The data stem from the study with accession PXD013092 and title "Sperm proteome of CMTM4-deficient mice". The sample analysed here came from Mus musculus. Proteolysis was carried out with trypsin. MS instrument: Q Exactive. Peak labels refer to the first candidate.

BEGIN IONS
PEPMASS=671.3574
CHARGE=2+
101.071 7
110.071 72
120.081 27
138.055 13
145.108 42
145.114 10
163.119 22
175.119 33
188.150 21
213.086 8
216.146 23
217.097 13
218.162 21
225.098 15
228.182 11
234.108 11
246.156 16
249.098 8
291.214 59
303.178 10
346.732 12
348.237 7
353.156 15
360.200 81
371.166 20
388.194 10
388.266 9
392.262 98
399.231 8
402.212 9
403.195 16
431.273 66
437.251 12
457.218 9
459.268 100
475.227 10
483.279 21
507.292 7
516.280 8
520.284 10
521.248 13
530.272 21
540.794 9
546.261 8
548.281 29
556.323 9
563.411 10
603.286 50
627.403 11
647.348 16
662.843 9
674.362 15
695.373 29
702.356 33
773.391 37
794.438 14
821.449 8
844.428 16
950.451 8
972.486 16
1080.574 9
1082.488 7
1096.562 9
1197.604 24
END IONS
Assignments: y1 at 291.214, y2 at 392.262, y3 at 507.292, y5 at 695.373, y6 at 794.438, y9 at 1096.562, b1 at 246.156, b4 at 548.281, b5 at 647.348, b8 at 950.451, b3-H2O at 402.212, b4-H2O at 530.272, a1 at 218.162, a4 at 520.284, precursor-NH3²⁺ at 662.843, immonium Q at 101.071, tag ion at 145.108
Suggested sequence: [iTRAQ4plex]-TSSQVSTDTK[iTRAQ4plex] (prob. 99%)
PTMs: an iTRAQ 4-plex tag on the N-terminus and an iTRAQ 4-plex tag on K10
Elemental formula: C49[13C]6H96N14[15N]2O22
Intensity explained: 29%
Bond coverage: 6 of 9
Protein match: Predicted gene, 50092 (Gm50092, A0A3Q4EGK1)
Location: 114-123
Species: Mus musculus
Neutral mass: 1340.700 Da
Stretches of unproven order: S2-Q4, S6-T7